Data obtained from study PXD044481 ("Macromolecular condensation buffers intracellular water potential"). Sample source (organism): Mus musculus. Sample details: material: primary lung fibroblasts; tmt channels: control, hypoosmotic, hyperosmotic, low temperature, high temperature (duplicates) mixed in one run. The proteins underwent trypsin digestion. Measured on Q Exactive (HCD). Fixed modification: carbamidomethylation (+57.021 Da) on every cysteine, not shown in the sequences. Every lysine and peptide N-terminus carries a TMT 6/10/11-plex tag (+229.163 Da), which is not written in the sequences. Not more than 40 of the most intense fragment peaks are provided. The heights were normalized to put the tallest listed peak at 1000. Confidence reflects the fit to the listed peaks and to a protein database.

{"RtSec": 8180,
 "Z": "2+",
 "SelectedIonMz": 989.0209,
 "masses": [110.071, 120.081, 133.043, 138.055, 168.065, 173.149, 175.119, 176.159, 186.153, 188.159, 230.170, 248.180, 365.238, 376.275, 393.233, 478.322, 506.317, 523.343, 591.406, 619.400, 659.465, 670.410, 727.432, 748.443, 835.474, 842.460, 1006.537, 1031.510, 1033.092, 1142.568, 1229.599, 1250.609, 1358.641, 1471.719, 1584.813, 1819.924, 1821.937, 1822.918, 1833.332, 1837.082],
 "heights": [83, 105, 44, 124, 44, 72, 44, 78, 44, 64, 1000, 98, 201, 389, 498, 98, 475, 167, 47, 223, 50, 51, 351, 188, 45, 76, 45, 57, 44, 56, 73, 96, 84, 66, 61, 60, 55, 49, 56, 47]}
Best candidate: YLIESGNEDGFFK (secure)
Mods: only the fixed ones
Mass error: -1.2 ppm
Matched intensity: 80%
Backbone bonds with an ion: 11 of 12
Protein: Fibrillin-1 (Fbn1, Q61554)
Position in protein: 2795-2807
Organism: Mus musculus
Precursor neutral mass: 1976.027 Da
Order not fixed by the main ion series: G6-N7
What each peak is:
  120.08 imm. F
  230.17 intact tag
  365.24 a1
  376.28 y1
  393.23 b1
  478.32 a2
  506.32 b2
  523.34 y2
  591.41 a3
  619.40 b3
  670.41 y3
  727.43 y4
  748.44 b4
  835.47 b5
  842.46 y5
  1006.54 b7
  1142.57 y8
  1229.60 y9
  1250.61 b9
  1358.64 y10
  1471.72 y11
  1584.81 y12